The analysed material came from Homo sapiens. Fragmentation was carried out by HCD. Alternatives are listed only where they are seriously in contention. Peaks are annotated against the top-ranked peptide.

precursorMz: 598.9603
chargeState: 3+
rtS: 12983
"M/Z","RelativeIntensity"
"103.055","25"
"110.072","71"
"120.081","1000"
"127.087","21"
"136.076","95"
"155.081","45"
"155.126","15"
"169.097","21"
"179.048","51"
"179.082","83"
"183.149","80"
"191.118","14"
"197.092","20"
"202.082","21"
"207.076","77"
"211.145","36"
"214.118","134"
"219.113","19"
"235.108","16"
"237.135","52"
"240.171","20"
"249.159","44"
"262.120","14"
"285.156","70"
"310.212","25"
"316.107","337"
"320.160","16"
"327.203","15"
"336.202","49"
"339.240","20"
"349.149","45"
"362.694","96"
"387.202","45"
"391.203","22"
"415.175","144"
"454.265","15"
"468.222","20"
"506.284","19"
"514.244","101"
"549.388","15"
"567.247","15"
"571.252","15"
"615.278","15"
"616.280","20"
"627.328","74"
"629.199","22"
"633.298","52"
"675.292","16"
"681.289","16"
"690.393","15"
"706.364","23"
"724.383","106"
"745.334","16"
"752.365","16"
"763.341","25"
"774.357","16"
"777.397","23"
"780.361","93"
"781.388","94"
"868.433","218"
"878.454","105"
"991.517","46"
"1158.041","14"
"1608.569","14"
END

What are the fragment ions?
y1 +C[+57.0215] 179.048, y2 +H 316.107, y3 +V 415.175, y4 +V 514.244, y5 +I 627.328, y6 +P 724.383, y6++ 362.694, y7++ +G 391.203, y8 +S 868.433, b2 +VN 214.118, b3 +A 285.156, b6 +FSN 633.298, b7 +F 780.361, b2-NH3 197.092, b7-NH3 763.341, internal GP-CO 127.087, internal GP 155.081, internal PI-CO 183.149, internal AF-CO 191.118, internal SN 202.082, internal PI 211.145, internal AF 219.113, internal FS 235.108, internal VH 237.135, internal NF 262.120, internal PIV 310.212, internal VVH 336.202, internal FSN 349.149, imm. H 110.072, imm. F 120.081

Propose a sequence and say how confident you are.
- VNAFSNFFSGPIVVHC[+57.0215] (secure)

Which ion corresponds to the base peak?
The ion imm. F gives the peak at m/z 120.081; it corresponds to the immonium ion of phenylalanine.

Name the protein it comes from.
Receptor-type tyrosine-protein phosphatase C (PTPRC, P08575), residues 838 to 853.

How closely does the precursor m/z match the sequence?
By calculation the m/z is 598.9593, which means an error of +1.8 ppm.